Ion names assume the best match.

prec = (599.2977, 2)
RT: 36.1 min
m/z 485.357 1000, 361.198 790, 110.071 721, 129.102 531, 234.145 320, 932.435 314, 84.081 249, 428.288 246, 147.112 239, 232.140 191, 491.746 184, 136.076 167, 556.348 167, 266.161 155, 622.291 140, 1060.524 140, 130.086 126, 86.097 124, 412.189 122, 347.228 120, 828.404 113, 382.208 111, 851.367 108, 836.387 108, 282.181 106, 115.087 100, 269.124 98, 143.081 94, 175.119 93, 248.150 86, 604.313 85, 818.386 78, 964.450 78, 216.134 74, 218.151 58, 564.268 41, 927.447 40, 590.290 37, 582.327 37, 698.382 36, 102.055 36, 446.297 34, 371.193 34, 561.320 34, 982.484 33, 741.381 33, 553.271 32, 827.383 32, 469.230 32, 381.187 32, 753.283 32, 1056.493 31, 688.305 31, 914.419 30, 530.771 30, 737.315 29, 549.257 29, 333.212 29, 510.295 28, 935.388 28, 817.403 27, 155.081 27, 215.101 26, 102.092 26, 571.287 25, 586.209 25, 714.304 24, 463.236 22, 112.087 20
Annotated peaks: 147.112 (y1); 234.145 (y2); 347.228 (y3); 510.295 (y4); 817.403 (y7); 932.435 (y8); 1060.524 (y9); 530.771 (y9++); 266.161 (b2); 381.187 (b3); 688.305 (b6); 851.367 (b7); 964.450 (b8); 129.102 (y1-H2O); 130.086 (y1-NH3); 216.134 (y2-H2O); 914.419 (y8-H2O); 248.150 (b2-H2O); 590.290 (prec-H2O++); 84.081 (imm K-NH3); 86.097 (imm L/I); 110.071 (imm H); 136.076 (imm Y)
First choice: HKDGSYYLSK [confident]
Modified residues: none
Formula: C54H80N14O17
Calculated mass: 1196.5826 Da
Explained intensity: 44%
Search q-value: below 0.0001
Organism: Saccharomyces cerevisiae
Stretches of unproven order: G4-Y6

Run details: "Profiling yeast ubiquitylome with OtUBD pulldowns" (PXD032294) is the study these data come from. Sample species: Saccharomyces cerevisiae. Conditions of this sample: material: whole cell lysate, affinity pulldown eluate; medium: YPD; time: mid-exponential phase. Proteolytic enzyme: trypsin. For these measurements the instrument was Q Exactive.